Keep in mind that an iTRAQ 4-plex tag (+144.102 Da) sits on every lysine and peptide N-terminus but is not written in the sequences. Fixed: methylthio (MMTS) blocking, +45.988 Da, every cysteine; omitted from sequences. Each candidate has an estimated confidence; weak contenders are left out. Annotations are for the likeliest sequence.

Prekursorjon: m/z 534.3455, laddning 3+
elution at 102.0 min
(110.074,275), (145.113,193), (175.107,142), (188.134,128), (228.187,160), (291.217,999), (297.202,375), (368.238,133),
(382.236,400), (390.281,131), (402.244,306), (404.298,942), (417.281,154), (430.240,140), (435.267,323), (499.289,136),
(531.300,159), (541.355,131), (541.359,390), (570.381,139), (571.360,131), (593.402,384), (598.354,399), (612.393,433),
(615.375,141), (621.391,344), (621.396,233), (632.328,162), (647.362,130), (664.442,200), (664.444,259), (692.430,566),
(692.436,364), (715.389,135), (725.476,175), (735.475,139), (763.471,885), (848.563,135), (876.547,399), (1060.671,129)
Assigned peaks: 291.217 = y1; 404.298 = y2; 541.359 = y3; 612.393 = y4; 725.476 = y5; 621.396 = b3; 692.436 = b4; 763.471 = b5; 382.236 = b5(2+); 876.547 = b6; 1060.671 = b8; 593.402 = a3; 664.442 = a4; 735.475 = a5; 848.563 = a6; 435.267 = LIAH internal; 110.074 = immonium H
Assignment: KGFAALIAHLK
Confidence in the match: very strong
Modifications: only the fixed ones
Order taken from the database: K1-F3

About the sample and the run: The sample under study is from Acidithiobacillus ferrooxidans ATCC 53993. Proteins were proteolysed with trypsin. Instrument of acquisition: TripleTOF 5600.